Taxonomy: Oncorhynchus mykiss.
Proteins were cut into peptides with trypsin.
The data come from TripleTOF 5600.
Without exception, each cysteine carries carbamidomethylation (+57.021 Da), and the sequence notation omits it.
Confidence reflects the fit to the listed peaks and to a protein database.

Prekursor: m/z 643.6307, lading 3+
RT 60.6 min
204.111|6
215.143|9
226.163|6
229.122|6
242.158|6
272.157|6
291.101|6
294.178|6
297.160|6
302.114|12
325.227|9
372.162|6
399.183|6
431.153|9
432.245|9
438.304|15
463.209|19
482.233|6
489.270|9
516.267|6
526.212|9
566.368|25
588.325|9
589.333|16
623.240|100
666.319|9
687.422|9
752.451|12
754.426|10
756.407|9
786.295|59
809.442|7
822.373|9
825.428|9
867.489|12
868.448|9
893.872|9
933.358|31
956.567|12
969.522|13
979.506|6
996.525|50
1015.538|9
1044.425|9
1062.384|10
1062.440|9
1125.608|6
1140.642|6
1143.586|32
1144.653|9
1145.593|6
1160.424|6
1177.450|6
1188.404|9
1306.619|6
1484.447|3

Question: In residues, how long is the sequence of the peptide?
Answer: Peptide length = 14 residues.

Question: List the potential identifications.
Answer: KPVLQWDEFYCCQR
Estimated confidence: 99%

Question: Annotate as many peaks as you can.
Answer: 302.114 (internal-WD), 325.227 (b3), 438.304 (b4), 463.209 (y3), 566.368 (b5), 623.240 (y4), 752.451 (b6), 786.295 (y5), 867.489 (b7), 933.358 (y6), 979.506 (b8-NH3), 996.525 (b8), 1143.586 (b9), 1160.424 (y8-NH3), 1177.450 (y8)

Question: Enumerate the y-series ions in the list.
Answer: y3, y4, y5, y6 and y8.

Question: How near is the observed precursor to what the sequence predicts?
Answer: The mass error is -0.3 ppm, as the calculated m/z is 643.6309.

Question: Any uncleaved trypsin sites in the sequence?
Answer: None.

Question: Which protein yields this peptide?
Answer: Mucin-2-like (A0A8K9WUY6), residues 3357 to 3370 (not unique: other genes encoding it, 6).